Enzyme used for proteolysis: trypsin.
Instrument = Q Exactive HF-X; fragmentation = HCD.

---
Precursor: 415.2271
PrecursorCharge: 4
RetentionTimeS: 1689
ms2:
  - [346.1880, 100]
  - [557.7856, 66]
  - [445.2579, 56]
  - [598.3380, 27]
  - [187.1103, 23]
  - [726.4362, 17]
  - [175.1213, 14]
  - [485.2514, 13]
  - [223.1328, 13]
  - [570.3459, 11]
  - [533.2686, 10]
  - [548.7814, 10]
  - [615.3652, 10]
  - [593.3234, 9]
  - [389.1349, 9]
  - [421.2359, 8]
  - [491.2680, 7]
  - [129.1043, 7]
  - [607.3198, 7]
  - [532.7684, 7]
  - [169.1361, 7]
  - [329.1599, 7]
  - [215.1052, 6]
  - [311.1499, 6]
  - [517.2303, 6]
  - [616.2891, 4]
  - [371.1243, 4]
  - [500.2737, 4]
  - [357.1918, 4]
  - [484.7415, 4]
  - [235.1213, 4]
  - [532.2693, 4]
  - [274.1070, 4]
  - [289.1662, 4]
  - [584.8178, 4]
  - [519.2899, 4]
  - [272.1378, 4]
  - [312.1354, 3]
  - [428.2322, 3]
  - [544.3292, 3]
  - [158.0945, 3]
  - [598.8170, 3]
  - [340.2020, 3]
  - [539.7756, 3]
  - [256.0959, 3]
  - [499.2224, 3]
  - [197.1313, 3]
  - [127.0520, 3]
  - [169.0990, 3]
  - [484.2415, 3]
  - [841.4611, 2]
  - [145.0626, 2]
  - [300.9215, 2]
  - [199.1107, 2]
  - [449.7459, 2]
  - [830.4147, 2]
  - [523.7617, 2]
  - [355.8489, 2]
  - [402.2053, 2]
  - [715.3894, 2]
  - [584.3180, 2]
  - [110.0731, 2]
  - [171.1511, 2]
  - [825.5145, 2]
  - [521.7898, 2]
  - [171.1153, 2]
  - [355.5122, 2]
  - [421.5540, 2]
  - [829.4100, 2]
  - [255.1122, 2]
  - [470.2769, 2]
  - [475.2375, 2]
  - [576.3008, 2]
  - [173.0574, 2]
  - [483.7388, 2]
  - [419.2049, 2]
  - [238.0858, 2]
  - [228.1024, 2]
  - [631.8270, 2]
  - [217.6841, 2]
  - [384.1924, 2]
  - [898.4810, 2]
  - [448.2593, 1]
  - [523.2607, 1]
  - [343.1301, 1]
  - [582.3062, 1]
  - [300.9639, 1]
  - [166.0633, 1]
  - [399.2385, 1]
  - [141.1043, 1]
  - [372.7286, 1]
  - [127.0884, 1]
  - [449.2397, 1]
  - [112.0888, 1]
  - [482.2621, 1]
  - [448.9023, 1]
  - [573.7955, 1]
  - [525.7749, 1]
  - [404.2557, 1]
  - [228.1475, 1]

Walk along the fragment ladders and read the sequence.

Precursor: m/z 415.2271; charge: 4+; neutral mass: 1656.879 Da.

Reading from the C-terminal end, the y series starts at water plus a proton (19.018):
y1 175.1213: +156.1035 = R
y2 289.1662: +114.0449 = N
y3 346.1880: +57.0218 = G
y4 445.2579: +99.0699 = V
y5 544.3292: +99.0713 = V
Last y ion to whole peptide (MH+): 1113.56 = an unassigned stretch

Here is the b series, read from the N-terminus and starting from a proton (1.007):
b2 228.1475: +227.1402 = a gap consistent with A + R, or L/I + N, or Q + V
b3 357.1918: +129.0443 = E
b4 485.2514: +128.0596 = Q
b5 598.3380: +113.0866 = L/I
b6 726.4362: +128.0982 = K
b7 841.4611: +115.0249 = tentatively D
b8 898.4810: +57.0199 = G

Between the cleavages of b 898.4810 and y 544.3292, by the precursor mass: 216.08 = a gap consistent with D + T, or E + S

Result: {227.1402}EQLK{115.0249}G{216.08}VVGNR, incomplete where a mass is shown. L is written for L/I.

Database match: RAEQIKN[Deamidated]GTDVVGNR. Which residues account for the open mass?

227.1402 = RA (calculated 227.138)
115.0249 = N[Deamidated] (calculated 115.027)
216.08 = TD (calculated 216.075)
Calculated mass 1656.854 Da; observed 1656.879 Da.

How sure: firm, 99%
Annotated peaks: {"immonium R-NH3": 112.0888, "int. N[Deamidated]G-CO": 145.0626, "y1-NH3": 158.0945, "int. N[Deamidated]G": 173.0574, "y1": 175.1213, "int. DV-CO": 187.1103, "int. DV": 215.1052, "y4^2": 223.1328, "b2": 228.1475, "int. N[Deamidated]GT-H2O": 256.0959, "y2-NH3": 272.1378, "int. N[Deamidated]GT": 274.1070, "y2": 289.1662, "y3-NH3": 329.1599, "y3": 346.1880, "b3": 357.1918, "int. N[Deamidated]GTD": 389.1349, "int. KN[Deamidated]GT": 402.2053, "b7^2": 421.2359, "y4-NH3": 428.2322, "y4": 445.2579, "b8^2": 449.7459, "b4": 485.2514, "b9-H2O^2": 491.2680, "b9^2": 500.2737, "y5": 544.3292, "b10-H2O^2": 548.7814, "b10^2": 557.7856, "a5": 570.3459, "b5": 598.3380, "b11^2": 607.3198, "b6": 726.4362, "b7": 841.4611, "b8": 898.4810}